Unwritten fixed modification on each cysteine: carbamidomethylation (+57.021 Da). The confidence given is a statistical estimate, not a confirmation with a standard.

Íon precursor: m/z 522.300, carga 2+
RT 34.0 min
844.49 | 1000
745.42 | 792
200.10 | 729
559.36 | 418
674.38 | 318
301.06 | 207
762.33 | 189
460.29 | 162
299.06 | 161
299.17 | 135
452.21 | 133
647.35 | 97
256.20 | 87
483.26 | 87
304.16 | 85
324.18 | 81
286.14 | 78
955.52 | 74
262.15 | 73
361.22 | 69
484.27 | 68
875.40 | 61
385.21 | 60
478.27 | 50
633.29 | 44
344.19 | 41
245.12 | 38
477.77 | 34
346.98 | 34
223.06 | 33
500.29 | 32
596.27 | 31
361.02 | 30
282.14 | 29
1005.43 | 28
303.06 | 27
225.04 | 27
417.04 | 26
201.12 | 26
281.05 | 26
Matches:
1. AQVADVVVSR	very strong, 99%
PTMs: none | Calculated monoisotopic mass: 1042.5771 Da | Source protein: Fatty acid synthase (FASN, P49327) | Species: Homo sapiens | Order not fixed by the main ion series: A1-Q2, S9-R10
Assignments: y2 = 262.15; y3 = 361.22; y4 = 460.29; y5 = 559.36; y6 = 674.38; y7 = 745.42; y8 = 844.49; b2 = 200.10; b3 = 299.17; y2-NH3 = 245.12; y3-NH3 = 344.19; y9-NH3 = 955.52; y9-H2O^2+ = 477.77; b3-NH3 = 282.14; internal-VAD = 286.14; internal-VADV = 385.21

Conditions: The sample derives from Homo sapiens. Sample conditions: strain: HEK293T; material: cells; genotype: wild type. Protein cleavage by trypsin. These are HCD spectra acquired on Q Exactive.